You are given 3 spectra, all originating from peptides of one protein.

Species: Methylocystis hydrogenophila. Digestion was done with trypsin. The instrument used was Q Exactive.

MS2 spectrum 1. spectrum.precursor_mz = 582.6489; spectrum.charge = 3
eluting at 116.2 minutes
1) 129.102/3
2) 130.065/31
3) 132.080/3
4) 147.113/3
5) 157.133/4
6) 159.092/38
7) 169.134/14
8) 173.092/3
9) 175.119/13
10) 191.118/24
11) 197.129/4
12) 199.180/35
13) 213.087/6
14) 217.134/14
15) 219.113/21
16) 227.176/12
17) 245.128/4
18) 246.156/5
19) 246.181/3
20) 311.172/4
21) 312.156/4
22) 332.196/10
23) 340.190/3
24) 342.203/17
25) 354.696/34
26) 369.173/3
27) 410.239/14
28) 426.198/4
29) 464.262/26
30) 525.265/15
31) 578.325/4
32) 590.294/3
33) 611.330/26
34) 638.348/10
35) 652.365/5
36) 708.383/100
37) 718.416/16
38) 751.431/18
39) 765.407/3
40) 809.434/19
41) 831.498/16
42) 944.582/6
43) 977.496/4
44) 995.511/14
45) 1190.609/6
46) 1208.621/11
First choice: IIDPVGGVWTPFAFAR
Match confidence: 99%
Alternative assignments: none
Assigned peaks:
  175.12 y1 +R
  246.16 y2 +A
  464.26 y4 +AF
  611.33 y5 +F
  708.38 y6 +P
  354.70 y6++
  809.43 y7 +T
  995.51 y8 +W
  1208.62 y11 +GGV
  227.18 b2 +II
  342.20 b3 +D
  652.37 b7
  751.43 b8 +V
  977.50 y8-H2O
  1190.61 y11-H2O
  199.18 a2
  169.13 int(PV-CO)
  197.13 int(PV)
  213.09 int(DP)
  217.13 int(PF-CO)
  245.13 int(PF)
  311.17 int(PVGG)
  312.16 int(DPV)
  410.24 int(PVGGV)
  159.09 immonium W
Likely co-fragmented peptide: AFILLDLMVK [z=2] - y1 147.11, b2 219.11, y2 246.18, b3 332.20, y6 718.42, y7 831.50, y8 944.58

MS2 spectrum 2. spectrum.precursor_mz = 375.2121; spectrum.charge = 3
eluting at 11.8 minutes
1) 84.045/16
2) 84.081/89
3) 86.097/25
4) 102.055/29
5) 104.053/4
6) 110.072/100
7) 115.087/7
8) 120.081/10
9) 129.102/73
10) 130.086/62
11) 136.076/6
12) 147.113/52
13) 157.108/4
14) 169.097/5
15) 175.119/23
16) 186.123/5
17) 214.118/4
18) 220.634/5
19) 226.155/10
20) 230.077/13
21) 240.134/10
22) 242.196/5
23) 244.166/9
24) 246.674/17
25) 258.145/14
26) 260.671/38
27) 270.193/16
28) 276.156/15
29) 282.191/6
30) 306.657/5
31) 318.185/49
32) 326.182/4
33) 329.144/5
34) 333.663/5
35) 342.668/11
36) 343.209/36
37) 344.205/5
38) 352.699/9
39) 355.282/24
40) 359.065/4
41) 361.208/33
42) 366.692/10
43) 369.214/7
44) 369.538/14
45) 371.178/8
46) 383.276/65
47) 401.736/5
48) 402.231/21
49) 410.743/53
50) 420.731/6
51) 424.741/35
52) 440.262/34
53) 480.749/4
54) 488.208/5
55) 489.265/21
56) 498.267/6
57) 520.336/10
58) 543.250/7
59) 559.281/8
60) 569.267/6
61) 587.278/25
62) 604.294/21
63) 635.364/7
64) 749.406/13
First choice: RIIHDNVEK
Match confidence: 99%
Alternative assignments: none
Assigned peaks:
  147.11 y1 +K
  276.16 y2 +E
  489.27 y4 +NV
  604.29 y5 +D
  371.18 y6++ +H
  270.19 b2 +RI
  383.28 b3 +I
  520.34 b4 +H
  260.67 b4++
  635.36 b5 +D
  318.19 b5++
  749.41 b6 +N
  424.74 b7++ +V
  129.10 y1-H2O
  130.09 y1-NH3
  258.15 y2-H2O
  366.69 b6-NH3++
  480.75 b8-NH3++
  242.20 a2
  355.28 a3
  369.54 parent-NH3+++
  186.12 int(NV-CO)
  214.12 int(NV)
  230.08 int(DN)
  329.14 int(DNV)
  84.05 immonium E-H2O
  84.08 immonium K-NH3
  86.10 immonium L/I
  102.06 immonium E
  110.07 immonium H

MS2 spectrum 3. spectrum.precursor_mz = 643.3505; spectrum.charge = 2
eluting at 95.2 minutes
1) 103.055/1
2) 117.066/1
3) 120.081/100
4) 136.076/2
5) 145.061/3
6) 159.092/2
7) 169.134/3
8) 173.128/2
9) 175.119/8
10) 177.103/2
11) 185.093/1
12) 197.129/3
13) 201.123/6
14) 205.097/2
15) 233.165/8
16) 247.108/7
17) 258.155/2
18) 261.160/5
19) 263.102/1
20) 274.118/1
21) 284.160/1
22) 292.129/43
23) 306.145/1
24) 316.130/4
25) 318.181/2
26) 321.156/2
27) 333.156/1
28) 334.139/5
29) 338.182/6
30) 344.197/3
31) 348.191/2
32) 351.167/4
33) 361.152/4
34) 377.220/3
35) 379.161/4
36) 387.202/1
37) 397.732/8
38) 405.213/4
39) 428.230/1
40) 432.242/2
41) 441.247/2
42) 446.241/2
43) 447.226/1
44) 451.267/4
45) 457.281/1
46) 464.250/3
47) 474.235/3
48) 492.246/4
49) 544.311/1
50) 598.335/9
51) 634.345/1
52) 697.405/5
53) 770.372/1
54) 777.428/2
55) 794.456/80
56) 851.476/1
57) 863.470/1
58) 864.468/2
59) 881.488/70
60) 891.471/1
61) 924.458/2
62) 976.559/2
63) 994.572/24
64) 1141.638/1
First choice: SGFLSPVFIYR
Match confidence: 99%
Alternative assignments: none
Assigned peaks:
  175.12 y1 +R
  338.18 y2 +Y
  451.27 y3 +I
  598.34 y4 +F
  697.41 y5 +V
  794.46 y6 +P
  397.73 y6++
  881.49 y7 +S
  441.25 y7++
  994.57 y8 +L
  1141.64 y9 +F
  145.06 b2 +SG
  292.13 b3 +F
  405.21 b4 +L
  492.25 b5 +S
  321.16 y2-NH3
  777.43 y6-NH3
  863.47 y7-H2O
  864.47 y7-NH3
  432.24 y7-H2O++
  976.56 y8-H2O
  274.12 b3-H2O
  387.20 b4-H2O
  474.24 b5-H2O
  117.07 a2
  377.22 a4
  464.25 a5
  634.35 parent-H2O++
  169.13 int(PV-CO)
  173.13 int(LS-CO)
  177.10 int(GF-CO)
  185.09 int(SP)
  197.13 int(PV)
  201.12 int(LS)
  205.10 int(GF)
  233.17 int(FL-CO)
  261.16 int(FL)
  284.16 int(SPV)
  318.18 int(GFL)
  344.20 int(PVF)
  348.19 int(FLS)
  457.28 int(PVFI)
  120.08 immonium F
  136.08 immonium Y

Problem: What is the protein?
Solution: LPS-assembly protein LptD (lptD, A0ABX6EG30, Methylocystis rosea).

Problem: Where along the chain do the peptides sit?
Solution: RIIHDNVEK (173-181), SGFLSPVFIYR (214-224), IIDPVGGVWTPFAFAR (479-494).

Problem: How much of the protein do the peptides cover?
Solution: 36 of its 860 residues (4%).